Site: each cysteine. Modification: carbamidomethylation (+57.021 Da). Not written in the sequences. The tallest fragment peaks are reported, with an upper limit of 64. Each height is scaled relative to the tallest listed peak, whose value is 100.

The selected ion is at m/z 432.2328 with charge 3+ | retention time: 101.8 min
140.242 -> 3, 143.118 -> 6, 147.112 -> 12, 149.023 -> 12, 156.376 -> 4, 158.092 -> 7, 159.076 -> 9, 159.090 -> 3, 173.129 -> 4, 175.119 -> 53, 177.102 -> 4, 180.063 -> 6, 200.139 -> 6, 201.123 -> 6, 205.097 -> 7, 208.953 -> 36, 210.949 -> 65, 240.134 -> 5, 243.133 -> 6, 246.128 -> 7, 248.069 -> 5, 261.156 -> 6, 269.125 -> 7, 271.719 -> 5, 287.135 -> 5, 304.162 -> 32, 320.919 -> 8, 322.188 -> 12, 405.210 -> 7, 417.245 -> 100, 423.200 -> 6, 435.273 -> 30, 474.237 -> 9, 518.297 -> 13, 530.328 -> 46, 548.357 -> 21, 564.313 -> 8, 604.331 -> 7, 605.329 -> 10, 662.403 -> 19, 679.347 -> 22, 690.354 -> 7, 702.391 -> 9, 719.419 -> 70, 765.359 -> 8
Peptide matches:
1) KFEISCLLER	high, 99%
Elemental formula: C57H95N15O17S
Share of listed intensity explained: 41%
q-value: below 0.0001
Order not fixed by the main ion series: K1-E3
Peak annotations:
ion	m/z
y_1-NH3	158.092
y_1	175.119
y_2-NH3	287.135
y_2	304.162
b_3	405.210
y_3	417.245
internal-ISCL	474.237
b_4	518.297
y_4	530.328
b_5	605.329
y_5	690.354
b_6	765.359

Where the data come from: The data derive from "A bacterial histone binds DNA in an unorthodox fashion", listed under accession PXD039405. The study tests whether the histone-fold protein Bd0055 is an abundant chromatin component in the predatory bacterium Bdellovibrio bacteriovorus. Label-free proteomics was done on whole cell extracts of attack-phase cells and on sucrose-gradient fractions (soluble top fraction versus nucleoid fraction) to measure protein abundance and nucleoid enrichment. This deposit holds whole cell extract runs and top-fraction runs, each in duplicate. Experimental condition: organism: Bdellovibrio bacteriovorus; material: cells; extract: whole cell extract; method: Q Exactive, HCD, 120 min gradient. Enzyme: trypsin. Fragmentation = HCD.